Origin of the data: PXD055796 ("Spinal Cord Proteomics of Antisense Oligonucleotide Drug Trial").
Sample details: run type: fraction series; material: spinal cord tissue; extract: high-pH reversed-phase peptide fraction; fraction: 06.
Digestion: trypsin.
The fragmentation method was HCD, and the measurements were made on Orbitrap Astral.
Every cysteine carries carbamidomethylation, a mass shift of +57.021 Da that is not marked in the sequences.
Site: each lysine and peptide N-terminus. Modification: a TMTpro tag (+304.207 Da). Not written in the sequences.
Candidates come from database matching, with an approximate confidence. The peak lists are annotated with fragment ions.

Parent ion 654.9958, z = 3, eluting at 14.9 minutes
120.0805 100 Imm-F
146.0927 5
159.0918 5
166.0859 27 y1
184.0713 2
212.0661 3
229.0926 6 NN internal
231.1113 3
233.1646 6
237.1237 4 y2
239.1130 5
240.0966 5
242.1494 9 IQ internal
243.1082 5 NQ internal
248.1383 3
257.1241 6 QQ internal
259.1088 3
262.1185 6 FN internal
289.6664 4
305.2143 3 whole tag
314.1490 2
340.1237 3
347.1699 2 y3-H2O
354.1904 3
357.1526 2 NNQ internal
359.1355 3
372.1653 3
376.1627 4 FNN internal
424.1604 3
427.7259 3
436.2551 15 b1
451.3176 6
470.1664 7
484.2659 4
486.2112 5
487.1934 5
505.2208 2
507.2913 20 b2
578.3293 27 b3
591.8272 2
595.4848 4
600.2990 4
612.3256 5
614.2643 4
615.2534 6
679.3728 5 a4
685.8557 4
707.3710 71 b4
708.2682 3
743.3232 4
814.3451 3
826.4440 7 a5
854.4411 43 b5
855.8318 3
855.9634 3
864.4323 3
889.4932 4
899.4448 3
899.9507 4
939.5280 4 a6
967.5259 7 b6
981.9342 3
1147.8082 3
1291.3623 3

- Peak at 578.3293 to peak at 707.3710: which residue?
  The residue matching the gap of 129.0417 is glutamate (E), residue mass 129.0426.

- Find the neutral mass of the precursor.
  The expression (m/z − 1.00728) × 3 evaluates to 1961.966 Da.

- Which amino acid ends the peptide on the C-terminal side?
  Phenylalanine, i.e. F.

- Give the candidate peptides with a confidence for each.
  1. MAAEFIQQFNNQAF, probability 0.99

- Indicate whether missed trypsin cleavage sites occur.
  There are none.

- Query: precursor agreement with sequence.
  Computed m/z 654.9950, giving +1.3 ppm error.

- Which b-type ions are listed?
  b1, b2, b3, b4, b5 and b6.

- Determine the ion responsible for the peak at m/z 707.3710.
  At m/z 707.3710 the ion is b4, which denotes the first 4 residues (MAAE), charge 1+.